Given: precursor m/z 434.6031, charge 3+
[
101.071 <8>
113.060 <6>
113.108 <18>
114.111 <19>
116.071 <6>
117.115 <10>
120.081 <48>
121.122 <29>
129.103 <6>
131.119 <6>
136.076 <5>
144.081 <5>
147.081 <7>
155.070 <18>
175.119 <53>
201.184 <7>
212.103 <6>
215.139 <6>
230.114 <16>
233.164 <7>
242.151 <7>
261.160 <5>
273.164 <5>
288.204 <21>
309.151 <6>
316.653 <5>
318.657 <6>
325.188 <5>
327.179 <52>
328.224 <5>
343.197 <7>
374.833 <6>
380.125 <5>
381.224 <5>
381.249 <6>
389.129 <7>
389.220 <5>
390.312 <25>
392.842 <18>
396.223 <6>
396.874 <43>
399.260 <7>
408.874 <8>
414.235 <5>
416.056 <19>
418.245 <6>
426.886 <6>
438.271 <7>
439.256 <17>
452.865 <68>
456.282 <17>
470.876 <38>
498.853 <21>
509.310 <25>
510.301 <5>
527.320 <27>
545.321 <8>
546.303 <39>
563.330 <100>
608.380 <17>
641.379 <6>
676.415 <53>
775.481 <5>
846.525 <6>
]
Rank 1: QTLLAVLQFLR
Probability: 99%
Modified residues: none
Elemental formula: C61H104N16O15
Monoisotopic mass: 1300.7867 Da
Taxon: Homo sapiens
Peak annotations: a1 at 101.071; Imm-F at 120.081; y1 at 175.119; b2-H2O at 212.103; int. TL at 215.139; b2 at 230.114; int. FL-CO at 233.164; int. LQ at 242.151; int. FL at 261.160; y2 at 288.204; b3-H2O at 325.188; int. TLL at 328.224; b3 at 343.197; int. LQF at 389.220; int. TLLA at 399.260; y3-NH3 at 418.245; b4-H2O at 438.271; b4-NH3 at 439.256; b4 at 456.282; b5-H2O at 509.310; b5 at 527.320; y4-H2O at 545.321; y4-NH3 at 546.303; y4 at 563.330; b6-H2O at 608.380; y5 at 676.415; y6 at 775.481; y7 at 846.525

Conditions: The sample material stems from Homo sapiens. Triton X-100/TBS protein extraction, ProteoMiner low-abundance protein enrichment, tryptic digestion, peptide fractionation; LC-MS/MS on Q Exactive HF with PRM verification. Experimental condition: material: kidney tissue; method: LC-MS/MS, Q Exactive HF. Protease used: trypsin. Tandem mass spectra were obtained by HCD.